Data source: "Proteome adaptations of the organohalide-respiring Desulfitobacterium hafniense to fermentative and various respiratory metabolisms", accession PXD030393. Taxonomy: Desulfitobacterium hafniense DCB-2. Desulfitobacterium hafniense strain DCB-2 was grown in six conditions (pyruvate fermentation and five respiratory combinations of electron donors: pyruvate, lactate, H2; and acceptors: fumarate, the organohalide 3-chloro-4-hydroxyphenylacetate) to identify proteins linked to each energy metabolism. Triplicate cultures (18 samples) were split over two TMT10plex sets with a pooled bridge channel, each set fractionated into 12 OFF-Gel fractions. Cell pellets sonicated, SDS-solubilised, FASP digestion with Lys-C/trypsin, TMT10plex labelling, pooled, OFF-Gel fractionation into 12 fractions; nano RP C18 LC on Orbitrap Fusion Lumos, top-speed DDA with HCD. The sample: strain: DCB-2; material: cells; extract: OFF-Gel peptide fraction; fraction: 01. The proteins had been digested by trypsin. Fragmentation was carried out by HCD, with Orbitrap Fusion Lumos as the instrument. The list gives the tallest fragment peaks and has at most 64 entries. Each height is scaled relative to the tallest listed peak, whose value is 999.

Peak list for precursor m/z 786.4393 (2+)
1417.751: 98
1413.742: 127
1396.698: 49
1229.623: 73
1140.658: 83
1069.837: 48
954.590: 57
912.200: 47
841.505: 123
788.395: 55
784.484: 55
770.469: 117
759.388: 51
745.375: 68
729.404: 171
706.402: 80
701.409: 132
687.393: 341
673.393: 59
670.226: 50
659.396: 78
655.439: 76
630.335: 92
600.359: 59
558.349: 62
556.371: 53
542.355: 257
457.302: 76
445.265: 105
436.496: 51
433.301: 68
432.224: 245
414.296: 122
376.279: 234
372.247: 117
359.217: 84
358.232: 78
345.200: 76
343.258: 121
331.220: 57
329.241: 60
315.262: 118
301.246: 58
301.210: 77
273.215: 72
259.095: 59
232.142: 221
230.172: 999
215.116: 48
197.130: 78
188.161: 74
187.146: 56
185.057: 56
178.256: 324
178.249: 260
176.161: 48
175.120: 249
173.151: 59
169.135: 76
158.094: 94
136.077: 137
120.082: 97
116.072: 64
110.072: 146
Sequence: (+229.16)-LAQLEGLADAEGR
P(correct): 0.99
Modified residues: a TMT 6/10/11-plex tag on the N-terminus; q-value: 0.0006; Protein: ABC3 transporter permease protein domain-containing protein (Dhaf_4677, B8FXS3); Position in protein: 74-86; Order not fixed by the main ion series: A8-D9, A10-E11
Labelled peaks:
y1+ 175.120
y2+ 232.142
y4+ 432.224
y8+ 788.395
y12+ 1229.623
b1+ 343.258
b2+ 414.296
b3+ 542.355
b4+ 655.439
b5+ 784.484
b6+ 841.505
b7+ 954.590
b9+ 1140.658
y1-NH3+ 158.094
y2-NH3+ 215.116
a1+ 315.262
intact tag 230.172